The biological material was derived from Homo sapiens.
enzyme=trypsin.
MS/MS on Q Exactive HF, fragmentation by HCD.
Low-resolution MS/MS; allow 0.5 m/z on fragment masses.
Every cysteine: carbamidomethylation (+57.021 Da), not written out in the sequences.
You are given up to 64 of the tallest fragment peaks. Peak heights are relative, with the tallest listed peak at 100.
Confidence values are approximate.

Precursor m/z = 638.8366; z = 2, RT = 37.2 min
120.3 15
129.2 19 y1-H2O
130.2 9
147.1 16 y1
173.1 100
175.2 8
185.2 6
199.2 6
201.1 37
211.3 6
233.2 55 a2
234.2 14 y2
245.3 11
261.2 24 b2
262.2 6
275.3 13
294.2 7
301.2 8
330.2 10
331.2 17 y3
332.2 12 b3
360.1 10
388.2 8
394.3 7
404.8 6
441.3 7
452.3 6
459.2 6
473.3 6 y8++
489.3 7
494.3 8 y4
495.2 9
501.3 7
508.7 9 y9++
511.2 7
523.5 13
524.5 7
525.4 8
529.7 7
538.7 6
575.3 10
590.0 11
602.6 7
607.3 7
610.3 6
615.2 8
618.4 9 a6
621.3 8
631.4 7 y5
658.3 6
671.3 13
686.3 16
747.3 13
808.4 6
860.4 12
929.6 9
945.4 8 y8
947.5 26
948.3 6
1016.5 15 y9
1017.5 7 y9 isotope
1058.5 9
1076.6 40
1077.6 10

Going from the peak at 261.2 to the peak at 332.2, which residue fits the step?
The step is 71.0; alanine (A) has residue mass 71.0 and matches it.

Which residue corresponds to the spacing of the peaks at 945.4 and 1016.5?
Peak-to-peak difference 71.1; matches alanine (A), residue mass 71.0.

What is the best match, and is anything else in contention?
FLASNIHYPSK
Assignment confidence: 99%